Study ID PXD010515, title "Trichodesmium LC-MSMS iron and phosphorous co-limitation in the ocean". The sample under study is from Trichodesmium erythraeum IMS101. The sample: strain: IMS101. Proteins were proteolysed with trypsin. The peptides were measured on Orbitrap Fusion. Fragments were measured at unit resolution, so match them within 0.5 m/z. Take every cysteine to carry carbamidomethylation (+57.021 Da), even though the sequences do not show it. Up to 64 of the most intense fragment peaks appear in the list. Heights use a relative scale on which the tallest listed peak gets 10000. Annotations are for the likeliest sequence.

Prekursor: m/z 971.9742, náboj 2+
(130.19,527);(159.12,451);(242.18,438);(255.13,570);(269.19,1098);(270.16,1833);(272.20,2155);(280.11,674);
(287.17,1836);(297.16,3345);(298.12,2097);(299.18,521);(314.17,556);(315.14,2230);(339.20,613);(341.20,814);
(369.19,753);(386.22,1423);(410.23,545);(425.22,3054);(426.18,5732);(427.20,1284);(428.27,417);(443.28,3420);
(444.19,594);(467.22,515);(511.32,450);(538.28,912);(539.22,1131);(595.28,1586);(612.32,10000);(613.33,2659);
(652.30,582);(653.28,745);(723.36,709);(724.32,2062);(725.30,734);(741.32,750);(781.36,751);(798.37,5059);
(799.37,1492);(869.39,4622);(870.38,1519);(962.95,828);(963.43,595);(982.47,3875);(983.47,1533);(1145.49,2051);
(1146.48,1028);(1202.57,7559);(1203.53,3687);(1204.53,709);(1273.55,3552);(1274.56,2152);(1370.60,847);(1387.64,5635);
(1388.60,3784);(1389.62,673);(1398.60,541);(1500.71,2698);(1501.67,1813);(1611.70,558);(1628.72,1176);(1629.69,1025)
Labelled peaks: 159.12 -> imm(W) | 255.13 -> y_2-NH3 | 272.20 -> y_2 | 287.17 -> a_2 | 297.16 -> b_2-H2O | 315.14 -> b_2 | 369.19 -> y_3-NH3 | 386.22 -> y_3 | 425.22 -> b_3-H2O | 426.18 -> b_3-NH3 | 427.20 -> b_3-NH3 M+1 | 443.28 -> b_3 | 444.19 -> b_3 M+1 | 538.28 -> b_4-H2O | 539.22 -> b_4-NH3 | 595.28 -> y_5-NH3 | 612.32 -> y_5 | 613.33 -> y_5 M+1 | 652.30 -> b_5-H2O | 653.28 -> b_5-NH3 | 724.32 -> b_6-NH3 or y_6-NH3 | 798.37 -> y_7 or b_7 | 869.39 -> y_8 | 870.38 -> y_8 M+1 | 962.95 -> precursor-H2O^2+ | 982.47 -> y_9 | 983.47 -> y_9 M+1 | 1145.49 -> y_10 | 1146.48 -> y_10 M+1 | 1202.57 -> y_11 | 1203.53 -> y_11 M+1 | 1273.55 -> y_12 | 1274.56 -> y_12 M+1 | 1370.60 -> y_13-NH3 | 1387.64 -> y_13 | 1388.60 -> y_13 M+1 | 1500.71 -> y_14 | 1501.67 -> y_14 M+1 | 1611.70 -> y_15-NH3 | 1628.72 -> y_15 | 1629.69 -> y_15 M+1
Peptide candidates:
#1 QWQINAGYLAGEPENPR 0.99
Chemical formula: C86H127N25O27
Precursor mass error: +0.3 ppm
Bonds covered: 11 of 16
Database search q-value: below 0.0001
Source protein: Carbohydrate-selective porin OprB (Tery_4466, Q10WC1)
Taxon: Trichodesmium erythraeum
Neutral mass: 1941.934 Da